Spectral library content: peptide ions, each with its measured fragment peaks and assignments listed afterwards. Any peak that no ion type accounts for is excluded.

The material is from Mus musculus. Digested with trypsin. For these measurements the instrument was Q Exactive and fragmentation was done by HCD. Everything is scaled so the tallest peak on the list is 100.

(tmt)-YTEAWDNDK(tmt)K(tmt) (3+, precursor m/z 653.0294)
102.056 5 imm E
136.076 4 imm Y
159.092 2 imm W
230.171 100 tag ion
365.240 7 a1
367.271 18 y2++
376.276 32 y1
393.235 9 b1
473.293 4 y4-NH3++
481.806 9 y4++
494.282 3 b2
623.325 10 b3
667.875 3 y7++
694.362 5 b4
733.533 3 y2
782.925 3 y9++
995.473 6 b6
1224.535 3 b8
Probability correct: 99%

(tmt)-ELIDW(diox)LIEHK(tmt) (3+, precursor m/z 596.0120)
102.056 7 imm E
110.072 32 imm H
199.181 4 LI-CO internal
215.140 2 IE-CO internal
227.175 2 LI internal
230.171 90 tag ion
243.134 1 IE internal
249.098 12 EH-H2O internal
257.171 39 y2++
267.109 6 EH internal
304.166 2 W(diox)L-CO internal
312.688 13 y3-H2O++
331.218 13 a1
332.160 1 W(diox)L internal
334.104 6 DW(diox) internal
359.213 22 b1
359.250 3 y1-NH3
376.276 100 y1
378.235 3 y4++
444.303 16 a2
447.187 3 IDW(diox) internal
472.298 35 b2
495.325 3 y2-H2O
513.336 56 y2
557.388 4 a3
585.382 27 b3
624.367 18 y3-H2O
642.378 25 y3
700.409 36 b4
755.461 11 y4
890.483 15 a5
918.478 59 b5
1003.568 10 a6
1031.561 14 b6
1144.647 3 b7
Probability correct: 90%

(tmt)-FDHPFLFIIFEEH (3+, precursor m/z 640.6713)
102.055 6 imm E
110.072 86 imm H
120.081 48 imm F
156.077 66 y1
199.180 2 II-CO internal
217.134 58 PF-CO internal
227.175 2 II internal
230.171 28 tag ion
233.165 19 FL-CO internal
235.119 2 HP internal
245.129 34 PF internal
249.124 3 FE-CO internal
261.160 23 FL internal
267.109 22 y2-H2O
277.119 11 FE internal
285.120 9 y2
315.166 16 b3++
349.244 3 a1
358.213 15 PFL internal
363.692 11 b4++
374.245 5 LFI internal
377.240 9 b1
390.203 2 IFE internal
396.152 7 y3-H2O
406.161 7 FEE internal
408.228 2 FLF internal
414.162 5 y3
437.227 35 b5++
492.266 100 b2
493.768 29 b6++
503.286 2 IIFE internal
505.281 2 PFLF internal
561.230 6 y4
567.301 10 b7++
601.330 24 a3
611.315 8 b3-H2O
629.325 94 b3
Probability correct: 99%